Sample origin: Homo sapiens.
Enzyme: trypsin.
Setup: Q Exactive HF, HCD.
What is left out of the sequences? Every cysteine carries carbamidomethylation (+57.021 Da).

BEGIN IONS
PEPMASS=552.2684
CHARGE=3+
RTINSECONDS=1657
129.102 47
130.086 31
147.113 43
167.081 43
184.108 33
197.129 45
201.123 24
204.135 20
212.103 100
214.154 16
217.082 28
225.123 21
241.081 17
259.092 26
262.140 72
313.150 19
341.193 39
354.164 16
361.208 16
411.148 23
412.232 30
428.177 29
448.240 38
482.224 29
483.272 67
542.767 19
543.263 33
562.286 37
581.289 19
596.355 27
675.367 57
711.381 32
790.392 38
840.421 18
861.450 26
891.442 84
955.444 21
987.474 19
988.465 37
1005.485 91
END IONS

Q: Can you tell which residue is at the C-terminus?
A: K, lysine.

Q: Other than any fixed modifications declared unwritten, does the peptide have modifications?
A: No, none.

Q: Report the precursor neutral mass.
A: It is 1653.783 Da, since (m/z − 1.00728) × 3 gives that value.

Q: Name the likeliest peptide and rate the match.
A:
1) QLEEVTDEDIAAHGK | 99%

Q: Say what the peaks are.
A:
y(1)-H2O 129.102
y(1)-NH3 130.086
y(1) 147.113
y(2) 204.135
a(2) 214.154
b(2)-NH3 225.123
y(3) 341.193
b(3)-NH3 354.164
y(4) 412.232
b(4)-H2O 482.224
y(5) 483.272
b(5)-H2O 581.289
y(6) 596.355
y(7) 711.381
y(8) 840.421
y(9) 955.444